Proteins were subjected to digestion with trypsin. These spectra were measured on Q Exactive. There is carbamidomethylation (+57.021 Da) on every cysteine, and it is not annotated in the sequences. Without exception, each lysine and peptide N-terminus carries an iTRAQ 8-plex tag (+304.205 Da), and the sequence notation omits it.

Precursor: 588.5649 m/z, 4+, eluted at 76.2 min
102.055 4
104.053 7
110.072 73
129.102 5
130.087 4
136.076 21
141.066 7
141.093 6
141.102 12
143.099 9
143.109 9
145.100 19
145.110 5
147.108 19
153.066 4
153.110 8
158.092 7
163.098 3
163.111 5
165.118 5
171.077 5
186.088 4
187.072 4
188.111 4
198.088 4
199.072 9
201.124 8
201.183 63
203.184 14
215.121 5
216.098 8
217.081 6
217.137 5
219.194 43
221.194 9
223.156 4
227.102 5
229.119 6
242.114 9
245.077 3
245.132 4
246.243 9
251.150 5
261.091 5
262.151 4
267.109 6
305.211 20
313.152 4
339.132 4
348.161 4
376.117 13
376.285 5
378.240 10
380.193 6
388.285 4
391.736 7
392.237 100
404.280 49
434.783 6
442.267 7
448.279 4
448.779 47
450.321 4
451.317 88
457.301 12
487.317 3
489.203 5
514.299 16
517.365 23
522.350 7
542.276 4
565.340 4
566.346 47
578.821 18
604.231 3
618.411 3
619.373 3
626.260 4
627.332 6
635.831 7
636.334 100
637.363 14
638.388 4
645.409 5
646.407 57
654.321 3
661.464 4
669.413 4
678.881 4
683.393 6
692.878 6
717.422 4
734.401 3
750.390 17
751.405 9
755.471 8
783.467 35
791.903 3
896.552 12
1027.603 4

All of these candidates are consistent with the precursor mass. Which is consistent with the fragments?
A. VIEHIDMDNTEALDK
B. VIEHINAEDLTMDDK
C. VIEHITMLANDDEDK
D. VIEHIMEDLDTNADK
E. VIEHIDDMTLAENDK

D, that is, VIEHIMEDLDTNADK.

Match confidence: almost certain
Peaks accounted for: 102.06 imm E, 104.05 imm M, 110.07 imm H, 158.09 internal-NA-28, 186.09 internal-NA, 187.07 internal-AD, 198.09 internal-TN-18, 199.07 internal-DT-18, 201.12 internal-DL-28, 216.10 internal-TN, 217.08 internal-DT, 217.14 internal-IM-28, 223.16 internal-HI-28, 229.12 internal-DL, 245.08 internal-ED, 245.13 internal-IM, 251.15 internal-HI, 261.09 internal-ME, 267.11 internal-EH, 305.21 intact tag, 376.12 internal-MED, 376.29 a1, 380.19 internal-IEH, 392.24 b4^2+, 404.28 b1, 448.78 b5^2+, 451.32 y1, 489.20 internal-IMED, 514.30 b6^2+, 517.37 b2, 566.35 y2, 578.82 b7^2+, 618.41 a3, 619.37 y3-18, 627.33 b8-18^2+, 636.33 b8^2+, 646.41 b3, 654.32 y9-17^2+, 692.88 b9^2+, 734.40 y4-17, 750.39 b10^2+, 755.47 a4, 783.47 b4, 791.90 b11-18^2+, 896.55 b5